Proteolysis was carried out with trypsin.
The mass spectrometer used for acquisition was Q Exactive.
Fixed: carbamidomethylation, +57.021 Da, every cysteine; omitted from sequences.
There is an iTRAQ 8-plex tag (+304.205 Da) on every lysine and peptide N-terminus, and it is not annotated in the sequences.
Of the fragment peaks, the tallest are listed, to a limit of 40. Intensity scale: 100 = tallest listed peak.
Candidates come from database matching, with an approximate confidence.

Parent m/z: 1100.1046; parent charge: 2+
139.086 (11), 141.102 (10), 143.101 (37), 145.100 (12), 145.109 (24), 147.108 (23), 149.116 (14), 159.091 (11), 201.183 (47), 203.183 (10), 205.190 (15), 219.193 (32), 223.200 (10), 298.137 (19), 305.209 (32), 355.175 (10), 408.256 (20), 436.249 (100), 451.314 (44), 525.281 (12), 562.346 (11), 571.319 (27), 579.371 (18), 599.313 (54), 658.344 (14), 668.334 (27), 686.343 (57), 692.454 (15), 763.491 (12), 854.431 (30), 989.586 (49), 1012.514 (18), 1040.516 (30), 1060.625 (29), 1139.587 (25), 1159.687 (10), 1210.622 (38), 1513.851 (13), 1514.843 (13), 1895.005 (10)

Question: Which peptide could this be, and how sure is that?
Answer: M[+15.9949]YAPAWVAPEALQK
Chance of being right: 99%

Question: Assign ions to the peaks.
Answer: W immonium (159.091), internal APE (298.137), intact tag (305.209), internal PAW (355.175), y1 (451.314), internal PAWVA (525.281), y2-NH3 (562.346), y2 (579.371), a3 (658.344), b3-H2O (668.334), b3 (686.343), y3 (692.454), y4 (763.491), b5 (854.431), y6 (989.586), a6 (1012.514), b6 (1040.516), y7 (1060.625), b7 (1139.587), y8 (1159.687), b8 (1210.622), y11 (1513.851), y11 13C (1514.843)

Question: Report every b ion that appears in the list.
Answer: b3, b5, b6, b7 and b8.